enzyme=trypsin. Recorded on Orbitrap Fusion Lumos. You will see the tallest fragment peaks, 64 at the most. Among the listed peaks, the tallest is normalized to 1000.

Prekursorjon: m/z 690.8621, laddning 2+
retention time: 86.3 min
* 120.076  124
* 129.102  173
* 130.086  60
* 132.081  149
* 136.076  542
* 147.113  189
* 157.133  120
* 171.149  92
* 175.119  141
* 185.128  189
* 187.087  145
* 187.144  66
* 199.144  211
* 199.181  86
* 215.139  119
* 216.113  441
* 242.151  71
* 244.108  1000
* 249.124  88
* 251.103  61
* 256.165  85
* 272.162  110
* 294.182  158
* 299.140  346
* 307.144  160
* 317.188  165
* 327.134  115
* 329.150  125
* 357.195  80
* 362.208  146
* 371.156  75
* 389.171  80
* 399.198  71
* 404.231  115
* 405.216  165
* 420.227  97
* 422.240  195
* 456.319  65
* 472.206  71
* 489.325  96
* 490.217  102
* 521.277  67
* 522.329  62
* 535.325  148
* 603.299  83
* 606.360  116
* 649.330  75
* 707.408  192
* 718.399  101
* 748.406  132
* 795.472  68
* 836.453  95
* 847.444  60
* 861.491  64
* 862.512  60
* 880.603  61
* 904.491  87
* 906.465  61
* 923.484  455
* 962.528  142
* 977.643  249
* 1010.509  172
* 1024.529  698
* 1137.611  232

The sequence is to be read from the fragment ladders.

The precursor, m/z 690.8621 with charge state 2+, has neutral mass 1379.710 Da.

y ions in order from the C-terminus, measured from water plus a proton (19.018):
y1 147.113: +128.095 = K
y2 294.182: +147.069 = F
y3 422.240: +128.058 = Q
y4 535.325: +113.085 = L/I
y5 606.360: +71.035 = A
y6 707.408: +101.048 = T
y7 836.453: +129.045 = E
y8 923.484: +87.031 = S
y9 1024.529: +101.045 = T
y10 1137.611: +113.082 = L/I
From the end of the y ladder to the whole peptide (MH+): 243.11 = a mass that would fit D + K, or G + W

b-ion series, N-terminus onward, starting at 1.007 (a proton):
b2 244.108: +243.101 = a mass that would fit D + Q, or E + N, or G + W
b3 357.195: +113.087 = L/I

The steps fix [gap 243.101]LTSETALQFK, where a mass stands for residues that they leave open. L is written for L/I.

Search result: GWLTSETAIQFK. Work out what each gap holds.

243.101: GW, 243.101 by calculation
Peptide mass: 1379.709 Da (calculated).

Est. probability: 99%
Peak assignments:
ion	m/z
y1-18	129.102
y1-17	130.086
y1	147.113
int AI-28	157.133
int AI	185.128
int LT-28	187.144
int LT	215.139
a2	216.113
int IQ	242.151
b2	244.108
y2	294.182
b3	357.195
y3-18	404.231
y3-17	405.216
y3	422.240
y4	535.325
y5	606.360
y6	707.408
y7	836.453
y8-17	906.465
y8	923.484
y9	1024.529
y10	1137.611